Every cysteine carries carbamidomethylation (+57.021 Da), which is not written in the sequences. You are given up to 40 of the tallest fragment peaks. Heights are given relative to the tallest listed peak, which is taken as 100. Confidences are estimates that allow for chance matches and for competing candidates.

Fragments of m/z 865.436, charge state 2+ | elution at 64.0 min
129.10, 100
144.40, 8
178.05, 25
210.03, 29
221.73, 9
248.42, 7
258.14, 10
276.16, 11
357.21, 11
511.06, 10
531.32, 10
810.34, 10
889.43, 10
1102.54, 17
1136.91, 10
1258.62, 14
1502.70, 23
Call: VKEDGVNVNDEAALEK - 90%
Modified residues: none | Share of listed intensity explained: 66% | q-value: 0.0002 | Measured neutral mass: 1728.857 Da | Order not shown by the fragments: V1-K2, G5-V6, N7-V8, N9-E11, A12-L14, E15-K16
Peak identities: {"y2": 276.16, "y5": 531.32, "y8": 889.43, "y10": 1102.54, "y12": 1258.62, "y14": 1502.70, "b3": 357.21, "y1-H2O": 129.10, "y2-H2O": 258.14}

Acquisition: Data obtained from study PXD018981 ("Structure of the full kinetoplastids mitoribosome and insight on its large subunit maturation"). The study's record names Leishmania tarentolae and Trypanosoma cruzi cruzi. Protease: trypsin. The spectra come from Q Exactive, and fragmentation was by HCD.